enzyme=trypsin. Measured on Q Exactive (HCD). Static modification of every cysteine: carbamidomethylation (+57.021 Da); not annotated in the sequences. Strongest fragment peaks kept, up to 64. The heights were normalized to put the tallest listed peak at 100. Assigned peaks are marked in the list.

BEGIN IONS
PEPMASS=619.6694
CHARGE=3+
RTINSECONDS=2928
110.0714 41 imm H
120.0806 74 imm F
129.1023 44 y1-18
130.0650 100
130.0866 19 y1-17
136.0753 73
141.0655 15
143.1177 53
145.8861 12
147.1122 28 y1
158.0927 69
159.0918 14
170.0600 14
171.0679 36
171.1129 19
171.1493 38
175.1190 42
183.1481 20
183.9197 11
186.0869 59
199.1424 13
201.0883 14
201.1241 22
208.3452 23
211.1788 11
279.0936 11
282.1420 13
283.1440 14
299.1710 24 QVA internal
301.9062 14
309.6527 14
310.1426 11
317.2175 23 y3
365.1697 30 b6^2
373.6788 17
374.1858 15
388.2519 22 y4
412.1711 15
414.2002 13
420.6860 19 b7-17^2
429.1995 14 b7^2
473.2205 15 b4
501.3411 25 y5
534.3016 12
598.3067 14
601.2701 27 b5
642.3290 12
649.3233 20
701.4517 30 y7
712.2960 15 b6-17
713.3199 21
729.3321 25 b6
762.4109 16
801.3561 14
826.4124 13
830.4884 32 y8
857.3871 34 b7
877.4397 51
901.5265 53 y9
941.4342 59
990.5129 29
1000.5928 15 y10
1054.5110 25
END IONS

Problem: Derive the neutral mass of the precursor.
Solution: Multiplying (m/z − 1.00728) by 3 gives a neutral mass of 1855.986 Da.

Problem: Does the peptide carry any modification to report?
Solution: None.

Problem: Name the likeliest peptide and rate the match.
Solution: TSHFQQQVAESILAGIK (99%)